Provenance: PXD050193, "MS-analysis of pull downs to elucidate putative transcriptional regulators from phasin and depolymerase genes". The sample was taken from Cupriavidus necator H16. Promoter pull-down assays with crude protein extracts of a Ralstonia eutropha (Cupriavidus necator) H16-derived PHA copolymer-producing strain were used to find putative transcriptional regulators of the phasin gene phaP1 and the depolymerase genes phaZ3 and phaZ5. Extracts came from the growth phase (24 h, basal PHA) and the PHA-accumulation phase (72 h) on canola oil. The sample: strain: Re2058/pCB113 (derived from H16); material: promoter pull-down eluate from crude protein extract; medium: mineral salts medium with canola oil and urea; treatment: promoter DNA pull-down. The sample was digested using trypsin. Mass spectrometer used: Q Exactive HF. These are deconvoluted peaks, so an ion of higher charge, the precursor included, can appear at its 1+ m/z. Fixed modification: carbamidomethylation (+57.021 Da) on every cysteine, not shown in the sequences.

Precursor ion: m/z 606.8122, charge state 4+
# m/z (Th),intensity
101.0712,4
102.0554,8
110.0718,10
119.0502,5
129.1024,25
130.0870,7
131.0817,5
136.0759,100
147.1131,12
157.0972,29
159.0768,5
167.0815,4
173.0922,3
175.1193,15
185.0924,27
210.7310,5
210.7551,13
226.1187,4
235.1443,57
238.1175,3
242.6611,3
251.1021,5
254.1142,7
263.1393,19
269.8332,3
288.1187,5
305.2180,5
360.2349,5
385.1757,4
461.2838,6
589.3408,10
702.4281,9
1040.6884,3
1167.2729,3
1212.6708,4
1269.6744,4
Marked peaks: 175.1193: y1 | 360.2349: y3 | 461.2838: y4 | 589.3408: y5 | 702.4281: y6 | 1212.6708: y11 | 263.1393: b2 | 235.1443: a2 | 131.0817: internal SA-28 | 157.0972: internal SP-28 | 159.0768: internal SA | 167.0815: internal SP-18 | 185.0924: internal SP | 251.1021: internal YS | 288.1187: internal SAE | 101.0712: imm(Q) | 102.0554: imm(E) | 110.0718: imm(H) | 136.0759: imm(Y)
First choice: VYSPSAEVQGHGPGQEVLQTGKR
Match confidence: fairly confident
Monoisotopic mass: 2423.2193 Da | Error: +0.1 ppm | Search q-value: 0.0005 | From protein: DUF971 domain-containing protein (H16_A0444, Q0KEH7) | Protein positions: 42-64 | Species: Cupriavidus necator | Order not shown by the fragments: V1-Y2, S3-G12, P13-V17, G21-K22